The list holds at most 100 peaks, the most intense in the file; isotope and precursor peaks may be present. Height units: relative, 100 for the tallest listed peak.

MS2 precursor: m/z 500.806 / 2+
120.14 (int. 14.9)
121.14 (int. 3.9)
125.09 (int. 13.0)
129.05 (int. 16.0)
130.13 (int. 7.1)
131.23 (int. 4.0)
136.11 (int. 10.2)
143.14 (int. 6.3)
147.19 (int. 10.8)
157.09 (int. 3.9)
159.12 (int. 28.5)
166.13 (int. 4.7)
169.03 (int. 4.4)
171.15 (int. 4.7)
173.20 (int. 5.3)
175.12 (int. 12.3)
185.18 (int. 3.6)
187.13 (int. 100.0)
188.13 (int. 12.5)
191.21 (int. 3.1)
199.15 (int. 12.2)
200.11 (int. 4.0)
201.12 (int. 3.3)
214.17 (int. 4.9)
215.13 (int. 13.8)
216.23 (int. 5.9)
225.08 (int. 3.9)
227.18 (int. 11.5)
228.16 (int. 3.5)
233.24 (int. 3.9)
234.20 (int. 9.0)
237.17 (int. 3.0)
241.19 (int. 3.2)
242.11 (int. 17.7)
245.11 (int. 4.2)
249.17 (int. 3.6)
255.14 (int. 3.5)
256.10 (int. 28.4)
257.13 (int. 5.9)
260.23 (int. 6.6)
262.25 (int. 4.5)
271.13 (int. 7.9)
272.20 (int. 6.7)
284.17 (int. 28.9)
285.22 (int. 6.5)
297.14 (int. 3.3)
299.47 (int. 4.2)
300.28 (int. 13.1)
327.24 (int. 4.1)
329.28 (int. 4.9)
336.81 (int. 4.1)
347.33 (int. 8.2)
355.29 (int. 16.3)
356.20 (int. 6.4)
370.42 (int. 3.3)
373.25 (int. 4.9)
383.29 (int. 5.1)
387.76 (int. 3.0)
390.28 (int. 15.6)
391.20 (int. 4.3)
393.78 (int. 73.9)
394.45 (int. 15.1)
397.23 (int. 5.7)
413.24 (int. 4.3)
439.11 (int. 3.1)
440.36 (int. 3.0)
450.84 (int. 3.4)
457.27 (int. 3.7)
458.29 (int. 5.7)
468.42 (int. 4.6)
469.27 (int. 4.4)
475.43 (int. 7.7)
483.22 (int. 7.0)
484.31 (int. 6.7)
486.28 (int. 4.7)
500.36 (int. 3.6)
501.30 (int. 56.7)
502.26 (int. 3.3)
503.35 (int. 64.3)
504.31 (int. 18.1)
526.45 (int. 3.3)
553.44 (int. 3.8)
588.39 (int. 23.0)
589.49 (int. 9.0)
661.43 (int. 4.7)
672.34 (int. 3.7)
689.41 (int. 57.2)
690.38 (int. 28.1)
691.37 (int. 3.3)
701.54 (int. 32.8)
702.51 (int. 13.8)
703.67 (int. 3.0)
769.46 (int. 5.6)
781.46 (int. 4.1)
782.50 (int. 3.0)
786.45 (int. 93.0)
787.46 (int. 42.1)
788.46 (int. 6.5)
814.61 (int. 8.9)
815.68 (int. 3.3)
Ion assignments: y1-18 (129.05); y1 (147.19); a2 (159.12); b2-18 (169.03); b2 (187.13); y2 (234.20); b3 (300.28); y3-18 (329.28); y3 (347.33); b4 (413.24); y4 (475.43); b5 (526.45); y5 (588.39); y5 isotope (589.49); y6 (701.54); y6 isotope (702.51); y7 (814.61); y7 isotope (815.68)
Plausible peptides:
1) DAILLQISK [very strong, 99%]
Modifications: none
Molecular formula: C45H81N11O14
Explained intensity: 25%
Backbone bonds with an ion: 7 of 8
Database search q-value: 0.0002
From protein: ATP synthase epsilon chain (atpC, P57125)
Precursor neutral mass: 999.597 Da
Stretches of unproven order: D1-A2

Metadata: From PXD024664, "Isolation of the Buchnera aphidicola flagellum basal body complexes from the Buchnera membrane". Sample source (organism): Buchnera aphidicola str. APS (Acyrthosiphon pisum). The sample: strain: APS (symbiont of Acyrthosiphon pisum); material: Buchnera cells isolated from pea aphids; host: Acyrthosiphon pisum line LSR1, 4th instar. The digestion used trypsin. The instrument in this experiment was Orbitrap Fusion. The fragment scans are low resolution (about ±0.5 m/z).